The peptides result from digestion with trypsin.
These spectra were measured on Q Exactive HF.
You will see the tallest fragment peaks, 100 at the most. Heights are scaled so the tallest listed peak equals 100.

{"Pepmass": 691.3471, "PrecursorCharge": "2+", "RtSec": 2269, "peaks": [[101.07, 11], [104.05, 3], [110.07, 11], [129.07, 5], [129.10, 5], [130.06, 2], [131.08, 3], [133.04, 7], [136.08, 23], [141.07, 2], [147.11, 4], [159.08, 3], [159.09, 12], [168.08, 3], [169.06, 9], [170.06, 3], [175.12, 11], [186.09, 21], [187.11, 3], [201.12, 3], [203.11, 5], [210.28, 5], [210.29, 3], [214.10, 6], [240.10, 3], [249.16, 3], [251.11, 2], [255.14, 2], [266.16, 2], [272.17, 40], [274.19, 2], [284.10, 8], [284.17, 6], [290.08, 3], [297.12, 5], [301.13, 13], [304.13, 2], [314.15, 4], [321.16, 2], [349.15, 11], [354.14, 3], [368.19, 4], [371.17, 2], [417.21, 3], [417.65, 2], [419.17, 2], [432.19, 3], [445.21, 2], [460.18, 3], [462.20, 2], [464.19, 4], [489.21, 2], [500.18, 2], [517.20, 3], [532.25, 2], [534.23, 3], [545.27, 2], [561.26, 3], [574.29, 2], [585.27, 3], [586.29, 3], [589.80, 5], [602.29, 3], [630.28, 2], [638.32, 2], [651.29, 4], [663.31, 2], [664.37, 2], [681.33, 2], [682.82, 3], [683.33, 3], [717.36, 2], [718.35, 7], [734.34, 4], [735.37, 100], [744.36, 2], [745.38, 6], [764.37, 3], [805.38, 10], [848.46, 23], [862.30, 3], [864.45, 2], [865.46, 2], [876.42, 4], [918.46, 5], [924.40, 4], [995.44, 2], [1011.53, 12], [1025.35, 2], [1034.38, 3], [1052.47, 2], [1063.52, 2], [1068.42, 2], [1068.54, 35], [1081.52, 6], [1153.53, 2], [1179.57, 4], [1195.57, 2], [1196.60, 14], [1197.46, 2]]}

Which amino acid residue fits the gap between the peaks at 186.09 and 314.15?
Observed difference: 128.06. Matching residue: glutamine (Q). Residue mass: 128.06.

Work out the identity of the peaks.
  101.07 imm. Q
  136.08 imm. Y
  168.08 b2-H2O
  169.06 b2-NH3
  175.12 y1
  186.09 b2
  274.19 y2
  297.12 b3-NH3
  314.15 b3
  349.15 internal QGY
  354.14 b4-NH3
  368.19 y6^2
  371.17 b4
  462.20 internal PSNY
  517.20 b5-NH3
  534.23 b5
  561.26 internal PSNYV
  589.80 y10-H2O^2
  638.32 y5
  717.36 y6-H2O
  718.35 y6-NH3
  735.37 y6
  744.36 b7
  848.46 y7
  1011.53 y8
  1068.54 y9
  1179.57 y10-NH3
  1196.60 y10

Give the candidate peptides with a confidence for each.
GQQGYIPSNYVR, probability 0.99

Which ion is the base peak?
m/z 735.37: y6, the last 6 residues (PSNYVR), charge 1+.

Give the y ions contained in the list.
y1, y2, y5, y6, y7, y8, y9 and y10.